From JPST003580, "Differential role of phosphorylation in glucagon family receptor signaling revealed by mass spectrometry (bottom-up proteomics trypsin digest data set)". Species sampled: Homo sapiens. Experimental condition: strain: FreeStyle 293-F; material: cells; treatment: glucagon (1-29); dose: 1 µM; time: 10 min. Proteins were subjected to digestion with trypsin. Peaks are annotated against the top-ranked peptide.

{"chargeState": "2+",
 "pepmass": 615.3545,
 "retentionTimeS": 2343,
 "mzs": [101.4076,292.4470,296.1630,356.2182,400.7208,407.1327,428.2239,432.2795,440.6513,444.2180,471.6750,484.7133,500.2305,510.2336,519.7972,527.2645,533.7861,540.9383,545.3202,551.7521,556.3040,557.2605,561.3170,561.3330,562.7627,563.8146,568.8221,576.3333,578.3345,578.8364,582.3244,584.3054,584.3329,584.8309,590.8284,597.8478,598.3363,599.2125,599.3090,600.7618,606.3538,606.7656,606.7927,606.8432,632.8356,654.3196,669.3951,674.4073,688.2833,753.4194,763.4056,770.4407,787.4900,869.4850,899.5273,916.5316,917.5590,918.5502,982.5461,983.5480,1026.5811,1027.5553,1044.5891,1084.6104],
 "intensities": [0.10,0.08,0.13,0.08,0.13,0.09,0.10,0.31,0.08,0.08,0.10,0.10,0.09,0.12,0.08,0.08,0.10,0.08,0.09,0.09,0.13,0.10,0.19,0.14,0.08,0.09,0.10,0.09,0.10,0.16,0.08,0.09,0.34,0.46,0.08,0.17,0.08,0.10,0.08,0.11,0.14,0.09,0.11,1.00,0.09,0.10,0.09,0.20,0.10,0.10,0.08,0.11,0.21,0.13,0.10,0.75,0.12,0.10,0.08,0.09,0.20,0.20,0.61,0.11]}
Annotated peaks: 432.2795 is y4; 561.3170 is y5 +E; 674.4073 is y6 +L; 787.4900 is y7 +L; 916.5316 is y8 +E; 1044.5891 is y9 +Q; 556.3040 is b4; 669.3951 is b5 +L; 869.4850 is b7 +EA; 982.5461 is b8 +L; 1026.5811 is y9-H2O; 1027.5553 is y9-NH3; 533.7861 is b9-NH3++; 606.3538 is precursor-H2O++; 606.8432 is precursor-NH3++; 356.2182 is internal ELL; 983.5480 is b8 13C
Best hit: [Carbamidomethyl]-KQELLEALTK 85%
Mods: carbamidomethylation on the N-terminus; Formula: C54H96N14O18; Monoisotopic mass: 1228.7027 Da; Intensity explained: 46%; Cleavages seen: 8 of 9; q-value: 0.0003; Protein: X-ray repair cross-complementing protein 6 (XRCC6, P12956); Residues: 596-605; Measured neutral mass: 1228.694 Da